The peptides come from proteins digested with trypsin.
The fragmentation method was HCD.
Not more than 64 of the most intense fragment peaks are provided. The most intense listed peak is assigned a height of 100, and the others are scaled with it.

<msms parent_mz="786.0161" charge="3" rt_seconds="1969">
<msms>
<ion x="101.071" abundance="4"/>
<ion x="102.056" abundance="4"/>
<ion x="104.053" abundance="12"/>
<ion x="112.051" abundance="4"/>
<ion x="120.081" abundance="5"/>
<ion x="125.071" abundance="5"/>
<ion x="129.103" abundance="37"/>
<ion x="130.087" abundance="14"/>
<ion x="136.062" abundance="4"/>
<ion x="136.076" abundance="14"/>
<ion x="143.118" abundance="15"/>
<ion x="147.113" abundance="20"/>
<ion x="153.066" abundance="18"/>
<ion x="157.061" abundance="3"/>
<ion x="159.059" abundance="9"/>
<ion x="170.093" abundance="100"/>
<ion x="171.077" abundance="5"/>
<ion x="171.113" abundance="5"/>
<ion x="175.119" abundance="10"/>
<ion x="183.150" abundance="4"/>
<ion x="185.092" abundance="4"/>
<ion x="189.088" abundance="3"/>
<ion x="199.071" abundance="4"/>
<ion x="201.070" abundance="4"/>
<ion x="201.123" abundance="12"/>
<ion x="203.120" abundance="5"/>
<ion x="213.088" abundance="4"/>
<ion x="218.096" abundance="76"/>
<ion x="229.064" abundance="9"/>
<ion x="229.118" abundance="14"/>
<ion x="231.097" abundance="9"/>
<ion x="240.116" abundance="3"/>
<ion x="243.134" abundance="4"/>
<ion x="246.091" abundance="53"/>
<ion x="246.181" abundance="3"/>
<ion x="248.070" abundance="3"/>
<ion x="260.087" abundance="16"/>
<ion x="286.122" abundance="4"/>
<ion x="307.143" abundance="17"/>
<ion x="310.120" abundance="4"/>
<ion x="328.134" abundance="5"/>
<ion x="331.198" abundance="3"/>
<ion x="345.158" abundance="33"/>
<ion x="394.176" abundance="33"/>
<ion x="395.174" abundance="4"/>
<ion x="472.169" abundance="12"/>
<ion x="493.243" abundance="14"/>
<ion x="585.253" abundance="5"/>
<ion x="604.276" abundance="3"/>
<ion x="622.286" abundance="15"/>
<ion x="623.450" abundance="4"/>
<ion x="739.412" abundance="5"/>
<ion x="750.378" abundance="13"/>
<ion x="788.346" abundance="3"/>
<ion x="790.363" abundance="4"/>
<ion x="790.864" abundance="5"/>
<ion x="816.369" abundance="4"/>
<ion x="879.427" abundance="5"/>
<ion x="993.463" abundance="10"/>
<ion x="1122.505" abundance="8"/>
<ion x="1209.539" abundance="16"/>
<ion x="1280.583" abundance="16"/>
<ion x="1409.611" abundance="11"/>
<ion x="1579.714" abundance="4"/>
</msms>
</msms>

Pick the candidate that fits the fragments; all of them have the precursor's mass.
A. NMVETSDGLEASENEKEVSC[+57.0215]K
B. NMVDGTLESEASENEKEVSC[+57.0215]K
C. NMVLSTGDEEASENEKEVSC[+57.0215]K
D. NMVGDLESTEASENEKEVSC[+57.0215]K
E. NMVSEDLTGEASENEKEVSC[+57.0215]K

A

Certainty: 99%
Matched peaks:
- 102.056: immonium E
- 104.053: immonium M
- 129.103: y1-H2O
- 130.087: y1-NH3
- 143.118: GL-CO internal
- 147.113: y1
- 171.077: TS-H2O internal
- 171.113: GL internal
- 189.088: TS internal
- 201.123: VE-CO internal
- 213.088: ET-H2O internal
- 218.096: a2
- 229.064: b2-NH3
- 229.118: VE internal
- 231.097: ET internal
- 243.134: LE internal
- 246.091: b2
- 248.070: SC[+57.0215] internal
- 260.087: SDG internal
- 307.143: y2
- 328.134: b3-NH3
- 345.158: b3
- 394.176: y3
- 493.243: y4
- 604.276: y5-H2O
- 622.286: y5
- 750.378: y6
- 790.363: y14++
- 790.864: y14++ M+1
- 879.427: y7
- 993.463: y8
- 1122.505: y9
- 1209.539: y10
- 1280.583: y11
- 1409.611: y12
- 1579.714: y14